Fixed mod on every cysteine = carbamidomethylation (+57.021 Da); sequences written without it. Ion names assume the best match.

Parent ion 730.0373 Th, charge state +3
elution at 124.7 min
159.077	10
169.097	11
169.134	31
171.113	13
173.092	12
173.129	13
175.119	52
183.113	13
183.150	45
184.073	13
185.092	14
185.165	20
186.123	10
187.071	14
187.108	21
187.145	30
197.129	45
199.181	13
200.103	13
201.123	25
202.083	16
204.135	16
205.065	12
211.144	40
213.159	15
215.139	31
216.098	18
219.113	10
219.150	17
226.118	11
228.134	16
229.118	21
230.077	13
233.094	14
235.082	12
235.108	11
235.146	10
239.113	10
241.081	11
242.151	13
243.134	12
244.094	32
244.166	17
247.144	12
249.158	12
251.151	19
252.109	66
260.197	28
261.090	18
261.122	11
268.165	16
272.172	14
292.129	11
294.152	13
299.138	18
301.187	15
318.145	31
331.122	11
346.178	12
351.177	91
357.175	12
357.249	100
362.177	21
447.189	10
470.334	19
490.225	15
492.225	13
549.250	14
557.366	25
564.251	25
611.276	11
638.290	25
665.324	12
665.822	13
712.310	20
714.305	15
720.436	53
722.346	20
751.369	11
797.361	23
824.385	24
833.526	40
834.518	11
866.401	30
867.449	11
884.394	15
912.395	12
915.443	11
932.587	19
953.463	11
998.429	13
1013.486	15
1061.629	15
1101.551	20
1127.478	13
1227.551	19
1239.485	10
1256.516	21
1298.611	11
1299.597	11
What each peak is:
| m/z | ion |
|---|---|
| 260.197 | y2 +IK |
| 357.249 | y3 +P |
| 470.334 | y4 +L |
| 557.366 | y5 +S |
| 720.436 | y6 +Y |
| 833.526 | y7 +L |
| 932.587 | y8 +V |
| 1061.629 | y9 +E |
| 252.109 | b2 +NH |
| 351.177 | b3 +V |
| 797.361 | b7 |
| 884.394 | b8 +S |
| 998.429 | b9 +N |
| 1127.478 | b10 +E |
| 564.251 | b10++ |
| 1256.516 | b11 +E |
| 235.082 | b2-NH3 |
| 1239.485 | b11-NH3 |
| 318.145 | internal PYG |
| 331.122 | internal ESN |
| 447.189 | internal PYGE |
Sequence: NHVPYGESNEEVLYSLPIK
Estimated confidence: very strong, 99%
Precursor mass error: +2.4 ppm
Matched intensity: 32%
Source protein: Anillin-like protein 2 (ani-2, Q09994)
Location: 406-424
Order not fixed by the main ion series: N1-H2, P4-E7, I18-K19

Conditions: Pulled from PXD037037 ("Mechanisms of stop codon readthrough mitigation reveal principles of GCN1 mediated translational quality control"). Organisms in this study: Caenorhabditis elegans and Homo sapiens. Proteolysis: trypsin. MS/MS on Q Exactive HF, fragmentation by HCD.